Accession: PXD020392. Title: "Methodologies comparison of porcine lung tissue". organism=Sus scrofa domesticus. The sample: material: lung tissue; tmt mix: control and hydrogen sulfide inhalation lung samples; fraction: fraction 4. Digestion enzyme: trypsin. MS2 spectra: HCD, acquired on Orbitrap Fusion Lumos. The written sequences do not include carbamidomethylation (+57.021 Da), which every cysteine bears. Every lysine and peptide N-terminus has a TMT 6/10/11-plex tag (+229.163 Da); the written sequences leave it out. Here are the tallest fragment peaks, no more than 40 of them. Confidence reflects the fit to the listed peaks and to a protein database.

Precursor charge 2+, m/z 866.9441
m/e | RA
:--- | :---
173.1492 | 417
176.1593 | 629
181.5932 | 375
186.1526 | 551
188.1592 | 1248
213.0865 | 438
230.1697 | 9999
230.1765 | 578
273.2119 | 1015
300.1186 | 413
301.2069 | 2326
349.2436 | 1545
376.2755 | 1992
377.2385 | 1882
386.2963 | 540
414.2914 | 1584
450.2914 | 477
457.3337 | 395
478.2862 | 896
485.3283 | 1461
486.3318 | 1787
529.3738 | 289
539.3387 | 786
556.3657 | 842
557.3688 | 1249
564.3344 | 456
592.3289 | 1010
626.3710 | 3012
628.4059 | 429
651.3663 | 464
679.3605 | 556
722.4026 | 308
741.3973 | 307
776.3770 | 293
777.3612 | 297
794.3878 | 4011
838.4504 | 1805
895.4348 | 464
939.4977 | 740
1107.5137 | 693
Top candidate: FTNSDTPDSYK [confident, 99%]
Modified residues: only the fixed ones | Formula: C71[13C]8H119N15[15N]2O26 | Monoisotopic mass: 1731.8721 Da | Precursor mass error: +0.9 ppm | Cleavages seen: 10 of 10 | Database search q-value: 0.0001 | Protein: Torsin-1A-interacting protein 1 (TOR1AIP1, A0A0B8RS71) | Residues: 562-572 | Protein's organism: Sus scrofa | Residues the ladder does not order: none
Peak labels:
- y(1), 376.2755
- y(2), 539.3387
- y(3), 626.3710
- y(4), 741.3973
- y(5), 838.4504
- y(6), 939.4977
- b(1), 377.2385
- b(2), 478.2862
- b(3), 592.3289
- b(4), 679.3605
- b(5), 794.3878
- b(6), 895.4348
- b(8), 1107.5137
- b(5)-H2O, 776.3770
- b(5)-NH3, 777.3612
- a(1), 349.2436
- a(2), 450.2914
- a(3), 564.3344
- a(4), 651.3663
- internal PD, 213.0865
- internal PDS, 300.1186
- tag ion, 230.1697